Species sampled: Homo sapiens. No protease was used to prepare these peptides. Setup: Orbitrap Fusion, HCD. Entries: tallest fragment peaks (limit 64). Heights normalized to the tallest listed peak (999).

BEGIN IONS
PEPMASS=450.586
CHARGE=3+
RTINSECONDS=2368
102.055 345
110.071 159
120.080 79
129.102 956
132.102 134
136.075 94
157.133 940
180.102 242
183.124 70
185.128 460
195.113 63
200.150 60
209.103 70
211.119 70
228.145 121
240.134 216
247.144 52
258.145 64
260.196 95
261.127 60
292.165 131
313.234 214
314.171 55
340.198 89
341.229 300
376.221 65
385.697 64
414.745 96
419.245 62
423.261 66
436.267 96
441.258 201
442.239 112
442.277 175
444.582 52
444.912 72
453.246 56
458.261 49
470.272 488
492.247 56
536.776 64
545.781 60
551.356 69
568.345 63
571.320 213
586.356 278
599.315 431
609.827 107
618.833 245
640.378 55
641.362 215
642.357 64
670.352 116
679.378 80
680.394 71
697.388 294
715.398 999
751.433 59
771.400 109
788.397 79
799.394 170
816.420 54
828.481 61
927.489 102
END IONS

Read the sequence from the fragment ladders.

Precursor (3+) at m/z 450.586: neutral mass 1348.736 Da.

With water plus a proton (19.018) as the starting point, the y ladder from the C-terminus reads:
y1 132.102: +113.084 = L/I
y2 260.196: +128.094 = K
y3 423.261: +163.065 = Y
y4 551.356: +128.095 = K
y5 680.394: +129.038 = E
y6 751.433: +71.039 = A
Gap from the last y ion to MH+: 598.31 = a stretch of undetermined residues

b series from the N-terminal end, starting value H+ (1.007):
b2 228.145: +227.138 = a gap (could be A + R, or L/I + N, or Q + V, in either order)
b3 341.229: +113.084 = L/I
b4 470.272: +129.043 = E
b5 599.315: +129.043 = E
b6 670.352: +71.037 = A
b7 799.394: +129.042 = E
b8 927.489: +128.095 = K
Between the last b ion and the whole peptide (MH+ - H2O): 404.24 = a stretch of undetermined residues

Together the steps give <227.138>LEEAEKYKL, with each open stretch written as its mass. Leu and Ile weigh the same, so both are written L.

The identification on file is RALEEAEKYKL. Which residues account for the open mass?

227.138: RA, 227.138 by calculation
Calculated mass 1348.735 Da; observed 1348.736 Da.

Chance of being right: 99%
Fragment matches: imm. E 102.055; y1+ 132.102; imm. Y 136.075; a2+ 200.150; b2-NH3+ 211.119; b2+ 228.145; y2+ 260.196; a3+ 313.234; int(ALE) 314.171; b3+ 341.229; y6++ 376.221; y3+ 423.261; a4+ 442.277; p-H2O+++ 444.582; p-NH3+++ 444.912; b4-NH3+ 453.246; b4+ 470.272; int(AEKY) 492.247; b9-H2O++ 536.776; b9++ 545.781; y4+ 551.356; a5+ 571.320; b5+ 599.315; b10++ 609.827; a6+ 642.357; b6+ 670.352; y5+ 680.394; y6+ 751.433; a7+ 771.400; b7+ 799.394; b8+ 927.489